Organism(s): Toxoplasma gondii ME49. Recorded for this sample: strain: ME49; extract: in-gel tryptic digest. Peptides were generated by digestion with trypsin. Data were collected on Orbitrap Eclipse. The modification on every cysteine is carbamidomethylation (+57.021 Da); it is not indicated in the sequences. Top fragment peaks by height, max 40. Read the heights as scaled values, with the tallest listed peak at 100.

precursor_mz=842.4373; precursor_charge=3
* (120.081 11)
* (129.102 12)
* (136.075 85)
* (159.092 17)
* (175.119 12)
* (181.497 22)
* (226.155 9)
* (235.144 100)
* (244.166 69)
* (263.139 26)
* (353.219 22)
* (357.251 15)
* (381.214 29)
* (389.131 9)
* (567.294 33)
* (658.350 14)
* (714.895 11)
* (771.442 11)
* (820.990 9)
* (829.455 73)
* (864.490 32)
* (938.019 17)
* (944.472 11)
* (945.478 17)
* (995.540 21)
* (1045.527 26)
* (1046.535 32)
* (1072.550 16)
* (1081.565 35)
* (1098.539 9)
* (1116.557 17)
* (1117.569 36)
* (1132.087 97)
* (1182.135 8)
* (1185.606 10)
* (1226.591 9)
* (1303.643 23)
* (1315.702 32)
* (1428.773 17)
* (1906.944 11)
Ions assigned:
y2	244.166
y3	357.251
y11	1315.702
y11(2+)	658.350
y12	1428.773
y12(2+)	714.895
y13(2+)	771.442
y15(2+)	864.490
y16(2+)	938.019
y17(2+)	995.540
y19(2+)	1081.565
y20(2+)	1132.087
b2	263.139
y1-18	129.102
y2-18	226.155
y8-18	945.478
y19-18(2+)	1072.550
a2	235.144
int. TGDD	389.131
imm. F	120.081
imm. Y	136.075
Hits:
1. YVTGDDFSVIIPVRNEEAYLPK (prob. 0.90)
Elemental formula: C116H177N27O36; Precursor error: +2.0 ppm; Intensity explained: 62%; Backbone bonds with an ion: 10 of 21; Source protein: Polypeptide n-acetylgalactosaminyltransferase 12, putative (TGME49_258770, A0A125YYQ7); Species: Toxoplasma gondii